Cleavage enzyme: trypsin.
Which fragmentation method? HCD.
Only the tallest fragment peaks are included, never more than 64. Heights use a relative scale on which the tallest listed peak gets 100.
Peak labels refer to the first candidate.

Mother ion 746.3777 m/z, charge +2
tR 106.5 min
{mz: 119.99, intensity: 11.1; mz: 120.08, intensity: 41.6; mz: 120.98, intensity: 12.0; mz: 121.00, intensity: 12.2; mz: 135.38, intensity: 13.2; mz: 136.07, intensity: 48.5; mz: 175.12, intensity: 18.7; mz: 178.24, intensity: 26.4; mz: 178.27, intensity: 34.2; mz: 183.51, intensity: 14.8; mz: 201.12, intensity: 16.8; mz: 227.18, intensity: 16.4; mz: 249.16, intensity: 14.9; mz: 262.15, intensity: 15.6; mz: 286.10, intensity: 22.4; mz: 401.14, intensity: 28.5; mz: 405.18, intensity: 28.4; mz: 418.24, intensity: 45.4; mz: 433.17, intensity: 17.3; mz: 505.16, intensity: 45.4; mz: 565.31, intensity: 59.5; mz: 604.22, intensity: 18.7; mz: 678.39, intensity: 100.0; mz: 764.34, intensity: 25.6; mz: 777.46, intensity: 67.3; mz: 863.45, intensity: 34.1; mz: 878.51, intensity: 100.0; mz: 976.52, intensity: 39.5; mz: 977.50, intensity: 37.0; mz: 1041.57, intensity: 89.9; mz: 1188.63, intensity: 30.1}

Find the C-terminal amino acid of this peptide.
Arginine, R.

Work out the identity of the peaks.
175.12 is y1 +R | 262.15 is y2 +S | 418.24 is y4 +GV | 565.31 is y5 +F | 678.39 is y6 +L | 777.46 is y7 +V | 878.51 is y8 +T | 1041.57 is y9 +Y | 1188.63 is y10 +F | 286.10 is b3-H2O | 433.17 is b4-H2O | 201.12 is int TV | 120.08 is imm(F) | 136.07 is imm(Y)

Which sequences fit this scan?
ESSFYTVLFGVSR
Conf.: secure, 99%

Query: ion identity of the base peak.
You are looking at y6 at m/z 678.39, which corresponds to the last 6 residues (LFGVSR), charge 1+.

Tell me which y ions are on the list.
y1, y2, y4, y5, y6, y7, y8, y9 and y10.